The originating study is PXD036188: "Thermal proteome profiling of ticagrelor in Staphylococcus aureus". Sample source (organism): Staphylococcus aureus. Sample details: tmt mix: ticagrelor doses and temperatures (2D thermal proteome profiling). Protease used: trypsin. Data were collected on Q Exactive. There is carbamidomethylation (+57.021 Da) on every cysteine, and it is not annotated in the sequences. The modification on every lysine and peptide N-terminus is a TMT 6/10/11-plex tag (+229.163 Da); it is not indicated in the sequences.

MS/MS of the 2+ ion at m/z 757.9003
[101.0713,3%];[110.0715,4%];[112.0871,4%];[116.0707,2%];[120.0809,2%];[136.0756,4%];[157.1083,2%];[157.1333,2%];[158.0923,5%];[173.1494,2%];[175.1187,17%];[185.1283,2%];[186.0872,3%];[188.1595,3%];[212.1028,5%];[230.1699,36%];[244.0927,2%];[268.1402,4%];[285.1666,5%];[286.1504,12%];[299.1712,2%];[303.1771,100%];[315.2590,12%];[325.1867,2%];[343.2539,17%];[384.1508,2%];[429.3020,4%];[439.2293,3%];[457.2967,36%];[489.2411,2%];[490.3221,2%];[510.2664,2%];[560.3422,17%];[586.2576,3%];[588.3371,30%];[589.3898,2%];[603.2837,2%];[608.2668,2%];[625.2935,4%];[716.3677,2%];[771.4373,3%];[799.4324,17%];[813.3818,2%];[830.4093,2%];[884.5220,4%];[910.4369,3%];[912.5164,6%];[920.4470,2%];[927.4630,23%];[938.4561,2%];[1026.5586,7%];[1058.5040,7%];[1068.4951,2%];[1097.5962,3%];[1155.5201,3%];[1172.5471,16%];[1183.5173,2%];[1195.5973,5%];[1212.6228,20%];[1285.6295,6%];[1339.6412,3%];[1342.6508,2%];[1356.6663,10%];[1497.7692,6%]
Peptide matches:
1. LNMPNLNADQR | secure
Modified residues: only the fixed ones; Elemental formula: C60[13C]4H108N19[15N]O20S; Error: -0.9 ppm; Bonds covered: 10 of 10; Measured neutral mass: 1513.786 Da; Order not shown by the fragments: none
What each peak is:
* 101.0713 = Q immonium
* 112.0871 = R-NH3 immonium
* 157.1083 = y1-H2O
* 158.0923 = y1-NH3
* 175.1187 = y1
* 186.0872 = internal NA
* 212.1028 = internal PN
* 230.1699 = cleaved tag
* 244.0927 = internal DQ
* 285.1666 = y2-H2O
* 286.1504 = y2-NH3
* 299.1712 = internal LNA
* 303.1771 = y2
* 315.2590 = a1
* 325.1867 = internal PNL
* 343.2539 = b1
* 429.3020 = a2
* 439.2293 = internal PNLN
* 457.2967 = b2
* 489.2411 = y4
* 510.2664 = internal PNLNA
* 560.3422 = a3
* 586.2576 = y5-NH3
* 588.3371 = b3
* 603.2837 = y5
* 625.2935 = internal PNLNAD
* 716.3677 = y6
* 771.4373 = a5
* 799.4324 = b5
* 813.3818 = y7-NH3
* 830.4093 = y7
* 884.5220 = a6
* 910.4369 = y8-NH3
* 912.5164 = b6
* 927.4630 = y8
* 1026.5586 = b7
* 1058.5040 = y9
* 1097.5962 = b8
* 1155.5201 = y10-NH3
* 1172.5471 = y10
* 1195.5973 = b9-NH3
* 1212.6228 = b9